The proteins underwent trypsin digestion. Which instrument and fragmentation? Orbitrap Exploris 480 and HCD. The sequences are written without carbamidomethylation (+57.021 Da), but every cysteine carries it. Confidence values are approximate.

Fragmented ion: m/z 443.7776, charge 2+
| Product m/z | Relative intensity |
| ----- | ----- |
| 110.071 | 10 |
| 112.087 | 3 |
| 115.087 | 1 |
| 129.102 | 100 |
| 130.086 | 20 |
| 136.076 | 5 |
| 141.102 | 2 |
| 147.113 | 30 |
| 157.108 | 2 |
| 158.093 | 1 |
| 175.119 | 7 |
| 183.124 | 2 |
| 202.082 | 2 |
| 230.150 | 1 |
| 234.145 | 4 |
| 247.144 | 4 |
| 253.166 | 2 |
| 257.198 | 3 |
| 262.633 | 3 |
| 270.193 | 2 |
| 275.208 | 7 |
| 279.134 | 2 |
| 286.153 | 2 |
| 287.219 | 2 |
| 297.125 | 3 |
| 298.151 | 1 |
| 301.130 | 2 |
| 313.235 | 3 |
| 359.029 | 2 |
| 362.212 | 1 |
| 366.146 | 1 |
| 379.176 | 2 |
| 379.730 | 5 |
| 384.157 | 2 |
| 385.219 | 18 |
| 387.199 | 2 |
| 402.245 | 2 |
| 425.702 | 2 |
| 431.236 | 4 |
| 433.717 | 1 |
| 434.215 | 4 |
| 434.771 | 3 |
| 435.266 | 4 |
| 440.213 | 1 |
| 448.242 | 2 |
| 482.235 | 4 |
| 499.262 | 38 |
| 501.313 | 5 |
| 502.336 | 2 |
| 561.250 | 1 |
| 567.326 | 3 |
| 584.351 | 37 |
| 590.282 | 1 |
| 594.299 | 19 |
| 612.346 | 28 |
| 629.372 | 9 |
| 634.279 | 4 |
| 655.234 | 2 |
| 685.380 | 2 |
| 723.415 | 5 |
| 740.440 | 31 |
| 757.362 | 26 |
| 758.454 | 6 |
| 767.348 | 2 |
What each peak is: y_1 (147.113), y_2 (275.208), y_4 (502.336), b_2 (270.193), b_3 (385.219), b_4 (499.262), b_5 (612.346), b_6 (740.440), y_1-18 (129.102), y_1-17 (130.086), y_2-18 (257.198), b_2-17 (253.166), b_4-17 (482.235), b_6-17 (723.415), b_6-17^2 (362.212), a_5 (584.351), parent-18^2 (434.771), parent-17^2 (435.266), immonium R-17 (112.087)
Leading candidate: RIDNIKK
ID confidence: very strong, 98%
Precursor mass error: +1.2 ppm | Backbone bonds with an ion: 5 of 6 | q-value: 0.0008 | Observed mass: 885.541 Da